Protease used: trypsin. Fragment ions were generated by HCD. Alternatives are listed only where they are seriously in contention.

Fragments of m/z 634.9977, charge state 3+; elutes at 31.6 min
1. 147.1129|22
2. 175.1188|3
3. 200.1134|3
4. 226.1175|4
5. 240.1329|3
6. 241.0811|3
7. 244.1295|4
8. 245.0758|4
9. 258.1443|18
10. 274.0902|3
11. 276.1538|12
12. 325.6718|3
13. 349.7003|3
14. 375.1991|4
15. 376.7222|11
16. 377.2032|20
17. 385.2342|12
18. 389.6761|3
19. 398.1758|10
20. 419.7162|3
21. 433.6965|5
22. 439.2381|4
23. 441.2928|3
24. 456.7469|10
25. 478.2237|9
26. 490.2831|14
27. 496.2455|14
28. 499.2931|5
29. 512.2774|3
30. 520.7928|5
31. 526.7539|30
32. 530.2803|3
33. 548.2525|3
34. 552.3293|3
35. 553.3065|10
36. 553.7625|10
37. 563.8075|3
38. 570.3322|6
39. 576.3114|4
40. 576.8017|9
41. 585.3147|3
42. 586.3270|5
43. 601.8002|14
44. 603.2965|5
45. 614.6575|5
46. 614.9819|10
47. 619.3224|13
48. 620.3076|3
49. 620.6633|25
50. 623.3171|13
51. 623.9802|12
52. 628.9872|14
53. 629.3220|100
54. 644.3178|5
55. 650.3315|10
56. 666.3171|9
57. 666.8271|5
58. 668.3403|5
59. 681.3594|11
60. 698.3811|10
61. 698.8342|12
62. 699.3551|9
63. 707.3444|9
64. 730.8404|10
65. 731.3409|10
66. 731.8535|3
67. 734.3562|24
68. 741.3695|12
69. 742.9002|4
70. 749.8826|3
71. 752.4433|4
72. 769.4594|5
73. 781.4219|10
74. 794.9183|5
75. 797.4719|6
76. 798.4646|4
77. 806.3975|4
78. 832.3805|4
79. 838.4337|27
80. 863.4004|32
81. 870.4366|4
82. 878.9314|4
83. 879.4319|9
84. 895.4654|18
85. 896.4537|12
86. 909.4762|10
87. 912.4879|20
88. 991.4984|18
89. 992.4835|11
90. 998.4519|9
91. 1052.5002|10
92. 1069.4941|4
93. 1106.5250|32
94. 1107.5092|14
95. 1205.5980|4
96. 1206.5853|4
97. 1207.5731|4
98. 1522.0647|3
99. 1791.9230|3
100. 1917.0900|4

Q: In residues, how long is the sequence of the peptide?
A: Peptide length = 15 residues.

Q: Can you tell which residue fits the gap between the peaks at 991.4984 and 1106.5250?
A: Here the gap is 115.0266, a match for aspartate (D) with its residue mass of 115.0269.

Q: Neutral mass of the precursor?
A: The calculation (m/z − 1.00728) × 3 returns 1901.971 Da.

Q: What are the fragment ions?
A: y1 (147.1129); b1 (200.1134); internal DK (244.1295); internal ED (245.0758); y2-H2O (258.1443); y2 (276.1538); b5++ (349.7003); y3 (377.2032); b3 (441.2928); b7++ (456.7469); y4 (490.2831); y8++ (496.2455); b8-NH3++ (512.2774); b8++ (520.7928); b4-H2O (552.3293); b4-NH3 (553.3065); y9++ (553.7625); b4 (570.3322); b9-H2O++ (576.3114); b9-NH3++ (576.8017); b9++ (585.3147); y10++ (603.2965); y5 (619.3224); prec-H2O+++ (628.9872); prec-NH3+++ (629.3220); b5-NH3 (681.3594); b5 (698.3811); b11-NH3++ (698.8342); b11++ (707.3444); y12++ (731.8535); y6 (734.3562); b6 (797.4719); y7 (863.4004); b14-NH3++ (870.4366); b14++ (878.9314); b7-NH3 (895.4654); b7 (912.4879); y8 (991.4984); y9 (1106.5250); y10 (1205.5980)

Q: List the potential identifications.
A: (+43.01)-RKIEQVDKEDEITEK, probability 99%

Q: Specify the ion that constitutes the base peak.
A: Assignment for m/z 629.3220: prec-NH3+++, i.e. the whole peptide after loss of ammonia.

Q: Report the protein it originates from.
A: Nucleolar protein 58 (NOP58, Q9Y2X3), residues 443 to 457.

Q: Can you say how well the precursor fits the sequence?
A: The theoretical value, m/z 634.9971, yields a relative error of +1.0 ppm.